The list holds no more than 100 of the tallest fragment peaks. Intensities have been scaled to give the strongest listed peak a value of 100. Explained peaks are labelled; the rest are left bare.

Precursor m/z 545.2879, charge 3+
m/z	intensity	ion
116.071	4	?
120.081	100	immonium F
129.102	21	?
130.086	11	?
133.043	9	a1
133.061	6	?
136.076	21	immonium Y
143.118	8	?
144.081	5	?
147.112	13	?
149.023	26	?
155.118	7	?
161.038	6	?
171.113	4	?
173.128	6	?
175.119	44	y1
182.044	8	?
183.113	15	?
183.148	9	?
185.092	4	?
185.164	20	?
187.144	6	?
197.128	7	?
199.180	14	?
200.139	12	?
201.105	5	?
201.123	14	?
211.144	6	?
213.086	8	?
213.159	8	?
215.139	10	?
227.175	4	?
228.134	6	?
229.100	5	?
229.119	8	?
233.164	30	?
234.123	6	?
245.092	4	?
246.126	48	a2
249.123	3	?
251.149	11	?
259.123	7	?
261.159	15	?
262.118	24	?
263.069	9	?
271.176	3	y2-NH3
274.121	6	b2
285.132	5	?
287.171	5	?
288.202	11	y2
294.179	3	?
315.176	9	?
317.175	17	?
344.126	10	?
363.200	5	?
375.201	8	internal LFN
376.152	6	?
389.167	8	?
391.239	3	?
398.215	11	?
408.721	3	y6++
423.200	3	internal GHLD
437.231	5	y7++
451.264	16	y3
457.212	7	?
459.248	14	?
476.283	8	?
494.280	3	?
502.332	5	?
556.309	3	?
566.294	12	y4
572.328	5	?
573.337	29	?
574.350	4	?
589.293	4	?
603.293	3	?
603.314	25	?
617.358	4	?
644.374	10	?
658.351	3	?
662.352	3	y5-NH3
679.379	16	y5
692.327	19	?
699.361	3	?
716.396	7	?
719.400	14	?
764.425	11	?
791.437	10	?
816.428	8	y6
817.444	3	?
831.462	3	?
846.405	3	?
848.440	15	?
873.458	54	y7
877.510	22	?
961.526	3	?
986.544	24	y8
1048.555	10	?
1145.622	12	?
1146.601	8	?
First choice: C[+57.0215]LFNLIGHLDYIR (confident)
Modified residues: carbamidomethylation on C1
Molecular formula: C75H116N20O19S
Backbone bonds with an ion: 9 of 12
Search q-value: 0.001
Protein match: Coatomer subunit alpha (A0A5K4F234)
Neutral mass: 1632.842 Da
Stretches of unproven order: C1-L2, F3-L5

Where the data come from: Material from Schistosoma mansoni was analysed. Protein cleavage by trypsin.